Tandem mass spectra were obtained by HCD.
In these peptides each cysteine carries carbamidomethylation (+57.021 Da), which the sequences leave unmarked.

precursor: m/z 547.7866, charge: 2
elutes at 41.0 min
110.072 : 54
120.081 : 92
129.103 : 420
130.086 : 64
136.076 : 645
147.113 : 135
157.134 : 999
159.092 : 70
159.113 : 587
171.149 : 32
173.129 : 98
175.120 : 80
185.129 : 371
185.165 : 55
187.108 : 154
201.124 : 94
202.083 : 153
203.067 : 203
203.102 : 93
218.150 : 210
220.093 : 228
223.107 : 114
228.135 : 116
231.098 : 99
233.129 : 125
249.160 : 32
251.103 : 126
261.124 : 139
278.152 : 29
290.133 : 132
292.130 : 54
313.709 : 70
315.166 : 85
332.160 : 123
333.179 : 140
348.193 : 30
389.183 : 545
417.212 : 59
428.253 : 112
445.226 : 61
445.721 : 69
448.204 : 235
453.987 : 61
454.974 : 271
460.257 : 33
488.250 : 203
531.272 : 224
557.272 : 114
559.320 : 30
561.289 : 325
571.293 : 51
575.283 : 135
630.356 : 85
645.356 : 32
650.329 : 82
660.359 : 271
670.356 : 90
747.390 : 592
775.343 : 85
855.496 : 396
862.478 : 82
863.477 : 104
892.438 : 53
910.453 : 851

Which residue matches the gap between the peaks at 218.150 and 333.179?
The spacing comes out at 115.029. That corresponds to aspartate (D), residue mass 115.027.

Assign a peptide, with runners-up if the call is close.
AIYSVIDDAK
P(correct): 0.90
Alternatives: nothing close

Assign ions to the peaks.
m/z 147.113: y1
m/z 218.150: y2
m/z 333.179: y3
m/z 448.204: y4
m/z 561.289: y5
m/z 660.359: y6
m/z 747.390: y7
m/z 910.453: y8
m/z 185.129: b2
m/z 348.193: b3
m/z 129.103: y1-H2O
m/z 130.086: y1-NH3
m/z 201.124: y2-NH3
m/z 315.166: y3-H2O
m/z 892.438: y8-H2O
m/z 417.212: b4-H2O
m/z 157.134: a2
m/z 159.113: internal-SV-CO
m/z 187.108: internal-SV
m/z 223.107: internal-YS-CO
m/z 251.103: internal-YS
m/z 136.076: Y immonium

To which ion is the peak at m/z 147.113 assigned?
Ion: y1. m/z: 147.113. Corresponds to the last residue (K), charge 1+.

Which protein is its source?
Inactive phospholipase D5 (PLD5, Q8N7P1), residues 328 to 337.

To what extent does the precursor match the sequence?
The computed m/z is 547.7900; the error is therefore -6.3 ppm.